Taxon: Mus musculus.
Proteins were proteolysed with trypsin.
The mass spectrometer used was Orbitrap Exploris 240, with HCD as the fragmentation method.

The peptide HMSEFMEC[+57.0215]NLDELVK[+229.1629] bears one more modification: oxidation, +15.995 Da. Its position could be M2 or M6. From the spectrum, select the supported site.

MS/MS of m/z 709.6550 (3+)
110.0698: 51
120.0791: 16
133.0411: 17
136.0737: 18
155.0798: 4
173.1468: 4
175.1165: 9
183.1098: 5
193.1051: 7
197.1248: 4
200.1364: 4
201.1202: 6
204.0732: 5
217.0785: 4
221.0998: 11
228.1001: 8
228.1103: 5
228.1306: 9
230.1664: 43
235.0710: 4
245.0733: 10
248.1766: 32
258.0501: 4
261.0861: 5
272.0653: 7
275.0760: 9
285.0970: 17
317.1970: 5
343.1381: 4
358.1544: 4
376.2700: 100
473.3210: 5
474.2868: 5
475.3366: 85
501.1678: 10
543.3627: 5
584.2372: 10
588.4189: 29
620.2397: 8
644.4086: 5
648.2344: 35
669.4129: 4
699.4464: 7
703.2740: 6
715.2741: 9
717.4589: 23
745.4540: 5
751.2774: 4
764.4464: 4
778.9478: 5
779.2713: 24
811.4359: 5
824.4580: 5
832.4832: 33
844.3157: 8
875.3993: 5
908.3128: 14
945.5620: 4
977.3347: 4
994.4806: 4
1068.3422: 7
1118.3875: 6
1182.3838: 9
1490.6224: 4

The modification is located at M2, i.e. HM[+15.9949]SEFMEC[+57.0215]NLDELVK[+229.1629]. The evidence from b2 at 285.0970 and b4 at 501.1678 fits M2 and not M6.

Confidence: confident, 98%
Labelled peaks:
376.2700,y1
475.3366,y2
110.0698,imm(H)
230.1664,intact tag
648.2344,b5
832.4832,y5
588.4189,y3
779.2713,b6
717.4589,y4
285.0970,b2
133.0411,imm(C(cam))
120.0791,imm(F)
908.3128,b7
221.0998,b2-CH4SO
501.1678,b4
584.2372,b5-CH4SO
245.0733,internal DE
715.2741,b6-CH4SO
228.1306,internal NL
275.0760,internal C[+57.0215]N
1182.3838,b9
844.3157,b7-CH4SO
620.2397,a5
699.4464,y4-H2O
1068.3422,b8
1118.3875,b9-CH4SO
261.0861,internal ME
200.1364,internal NL-CO
217.0785,internal SE
358.1544,internal LDE
751.2774,a6
235.0710,internal M[+15.9949]S
945.5620,y6